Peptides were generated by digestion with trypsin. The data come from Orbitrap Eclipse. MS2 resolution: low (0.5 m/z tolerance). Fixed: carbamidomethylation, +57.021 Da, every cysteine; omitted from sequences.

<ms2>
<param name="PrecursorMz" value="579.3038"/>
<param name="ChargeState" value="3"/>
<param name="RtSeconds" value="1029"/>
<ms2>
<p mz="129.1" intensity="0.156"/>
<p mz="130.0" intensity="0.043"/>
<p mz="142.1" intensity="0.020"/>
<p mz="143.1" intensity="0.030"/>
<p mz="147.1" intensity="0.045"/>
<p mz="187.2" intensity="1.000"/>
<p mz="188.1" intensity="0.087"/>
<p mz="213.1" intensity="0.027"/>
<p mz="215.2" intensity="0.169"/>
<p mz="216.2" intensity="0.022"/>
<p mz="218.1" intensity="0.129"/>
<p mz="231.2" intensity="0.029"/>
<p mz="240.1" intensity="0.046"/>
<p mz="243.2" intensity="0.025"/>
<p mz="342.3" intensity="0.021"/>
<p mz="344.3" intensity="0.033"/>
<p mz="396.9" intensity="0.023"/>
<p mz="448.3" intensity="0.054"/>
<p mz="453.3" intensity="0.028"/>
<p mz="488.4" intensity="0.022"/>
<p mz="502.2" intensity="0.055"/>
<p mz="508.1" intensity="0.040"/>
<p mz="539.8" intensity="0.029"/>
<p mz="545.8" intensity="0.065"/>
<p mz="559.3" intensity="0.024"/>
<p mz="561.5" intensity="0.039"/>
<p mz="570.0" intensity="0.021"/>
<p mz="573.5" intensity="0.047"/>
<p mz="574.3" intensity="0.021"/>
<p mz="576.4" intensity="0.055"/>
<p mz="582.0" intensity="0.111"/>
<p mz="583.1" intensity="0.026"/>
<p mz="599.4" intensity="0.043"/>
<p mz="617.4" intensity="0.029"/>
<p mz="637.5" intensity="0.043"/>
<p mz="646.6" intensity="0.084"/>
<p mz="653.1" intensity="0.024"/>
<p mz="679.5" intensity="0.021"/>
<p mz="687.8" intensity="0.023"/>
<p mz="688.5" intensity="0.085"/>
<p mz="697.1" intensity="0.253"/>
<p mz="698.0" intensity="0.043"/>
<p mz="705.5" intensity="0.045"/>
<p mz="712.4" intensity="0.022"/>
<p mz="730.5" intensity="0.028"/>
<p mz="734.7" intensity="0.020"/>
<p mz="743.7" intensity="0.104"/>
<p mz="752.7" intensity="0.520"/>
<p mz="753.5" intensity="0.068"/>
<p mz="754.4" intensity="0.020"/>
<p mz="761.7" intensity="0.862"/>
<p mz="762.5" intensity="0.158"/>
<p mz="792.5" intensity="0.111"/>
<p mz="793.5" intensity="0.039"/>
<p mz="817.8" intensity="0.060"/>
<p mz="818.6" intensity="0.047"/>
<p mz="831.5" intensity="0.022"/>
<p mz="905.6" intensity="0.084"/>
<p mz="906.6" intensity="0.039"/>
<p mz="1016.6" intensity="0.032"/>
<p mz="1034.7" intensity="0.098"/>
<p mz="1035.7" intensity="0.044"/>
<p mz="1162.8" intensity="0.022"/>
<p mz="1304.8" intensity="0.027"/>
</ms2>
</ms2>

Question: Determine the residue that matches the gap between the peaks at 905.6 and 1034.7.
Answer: The two peaks differ by 129.1; this matches glutamate (E), residue mass 129.0.

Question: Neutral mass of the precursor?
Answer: Result 1734.890 Da; calc: (m/z − 1.00728) × 3.

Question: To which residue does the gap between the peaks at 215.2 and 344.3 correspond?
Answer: The spacing of 129.1 matches glutamate (E), whose residue mass is 129.0.

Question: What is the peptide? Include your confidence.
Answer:
1) TIETEKELSEKTEAK (confident)

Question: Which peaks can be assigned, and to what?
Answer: 147.1 = y1+ | 187.2 = a2+ | 215.2 = b2+ | 218.1 = y2+ | 344.3 = b3+ | 396.9 = y7++ | 448.3 = y4+ | 453.3 = y8++ | 576.4 = y5+ | 582.0 = y10++ | 646.6 = y11++ | 697.1 = y12++ | 705.5 = y6+ | 752.7 = y13-H2O++ | 761.7 = y13++ | 792.5 = y7+ | 793.5 = y7+ isotope | 831.5 = b7+ | 905.6 = y8+ | 906.6 = y8+ isotope | 1016.6 = y9-H2O+ | 1034.7 = y9+ | 1035.7 = y9+ isotope | 1162.8 = y10+